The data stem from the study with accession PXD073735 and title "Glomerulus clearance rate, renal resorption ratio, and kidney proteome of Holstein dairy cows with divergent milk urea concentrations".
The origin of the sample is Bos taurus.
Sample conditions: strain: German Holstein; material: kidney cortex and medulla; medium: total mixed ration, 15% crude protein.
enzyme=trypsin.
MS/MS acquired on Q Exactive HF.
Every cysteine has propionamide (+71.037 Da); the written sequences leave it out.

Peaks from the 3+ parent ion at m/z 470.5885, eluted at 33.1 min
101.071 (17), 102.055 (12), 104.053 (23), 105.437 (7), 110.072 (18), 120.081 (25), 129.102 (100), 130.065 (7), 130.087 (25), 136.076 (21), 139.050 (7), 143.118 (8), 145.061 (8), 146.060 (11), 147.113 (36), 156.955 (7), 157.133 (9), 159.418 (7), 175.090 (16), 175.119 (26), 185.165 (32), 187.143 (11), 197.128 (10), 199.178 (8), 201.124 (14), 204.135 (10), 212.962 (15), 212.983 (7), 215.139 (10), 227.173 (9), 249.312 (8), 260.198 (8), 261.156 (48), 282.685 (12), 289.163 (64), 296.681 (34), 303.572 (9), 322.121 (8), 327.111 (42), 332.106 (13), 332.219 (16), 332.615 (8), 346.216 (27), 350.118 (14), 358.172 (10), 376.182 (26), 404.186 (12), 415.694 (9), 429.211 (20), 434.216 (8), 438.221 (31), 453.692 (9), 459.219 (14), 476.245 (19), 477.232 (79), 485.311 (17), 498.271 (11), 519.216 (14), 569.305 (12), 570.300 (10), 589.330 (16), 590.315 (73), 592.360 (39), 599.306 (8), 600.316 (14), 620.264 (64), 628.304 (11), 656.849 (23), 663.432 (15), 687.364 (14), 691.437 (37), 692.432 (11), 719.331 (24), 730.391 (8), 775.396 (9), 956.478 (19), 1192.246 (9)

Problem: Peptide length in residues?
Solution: Residues: 12.

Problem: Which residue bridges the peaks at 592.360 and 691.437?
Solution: The step is 99.077; valine (V) has residue mass 99.068 and matches it.

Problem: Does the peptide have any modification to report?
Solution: No, none to report.

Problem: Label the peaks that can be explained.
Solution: 101.071 (immonium Q) | 175.119 (y1) | 289.163 (y2) | 296.681 (b5^2) | 332.106 (internal TDD) | 346.216 (b6^2) | 404.186 (y3) | 519.216 (y4) | 592.360 (b5) | 600.316 (y10^2) | 620.264 (y5) | 656.849 (y11^2) | 663.432 (a6) | 691.437 (b6) | 719.331 (y6)

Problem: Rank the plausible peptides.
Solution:
- PLRPQVVTDDNR (0.99)

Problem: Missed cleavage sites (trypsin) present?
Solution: Missed cleavages: none.

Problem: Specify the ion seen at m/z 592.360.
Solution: m/z 592.360 corresponds to b5, i.e. the first 5 residues (PLRPQ), charge 1+.